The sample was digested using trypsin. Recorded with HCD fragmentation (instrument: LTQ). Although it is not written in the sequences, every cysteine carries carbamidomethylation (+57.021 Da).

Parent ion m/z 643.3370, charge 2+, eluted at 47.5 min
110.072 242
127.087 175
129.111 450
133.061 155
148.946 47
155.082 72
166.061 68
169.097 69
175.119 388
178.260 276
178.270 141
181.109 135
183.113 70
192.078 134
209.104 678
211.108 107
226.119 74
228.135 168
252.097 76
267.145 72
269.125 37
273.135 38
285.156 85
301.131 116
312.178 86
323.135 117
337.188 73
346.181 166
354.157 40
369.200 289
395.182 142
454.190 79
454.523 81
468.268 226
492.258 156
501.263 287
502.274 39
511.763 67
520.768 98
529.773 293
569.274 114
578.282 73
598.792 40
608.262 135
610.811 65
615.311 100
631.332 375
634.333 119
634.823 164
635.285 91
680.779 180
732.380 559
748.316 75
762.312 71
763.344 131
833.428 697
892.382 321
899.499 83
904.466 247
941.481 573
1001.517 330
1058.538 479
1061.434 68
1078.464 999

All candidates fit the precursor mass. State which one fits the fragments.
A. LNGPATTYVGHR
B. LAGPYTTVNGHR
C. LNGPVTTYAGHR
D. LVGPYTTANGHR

A.

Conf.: 99%
Assigned peaks: 110.072 (imm. H); 127.087 (internal GP-CO); 155.082 (internal GP); 169.097 (internal PA); 175.119 (y1); 211.108 (b2-NH3); 226.119 (internal GPA); 228.135 (b2); 267.145 (b3-H2O); 269.125 (internal NGP); 285.156 (b3); 312.178 (y2); 369.200 (y3); 468.268 (y4); 492.258 (y9-H2O²⁺); 501.263 (y9²⁺); 520.768 (y10-H2O²⁺); 529.773 (y10²⁺); 578.282 (y11-NH3²⁺); 631.332 (y5); 634.333 (precursor-H2O²⁺); 634.823 (precursor-NH3²⁺); 732.380 (y6); 833.428 (y7); 904.466 (y8); 1001.517 (y9); 1058.538 (y10)
Probable co-eluting peptide: AHWEQMEAER (2+), giving 209.104 (b2); 395.182 (b3); 635.285 (y5); 763.344 (y6); 892.382 (y7); 1078.464 (y8)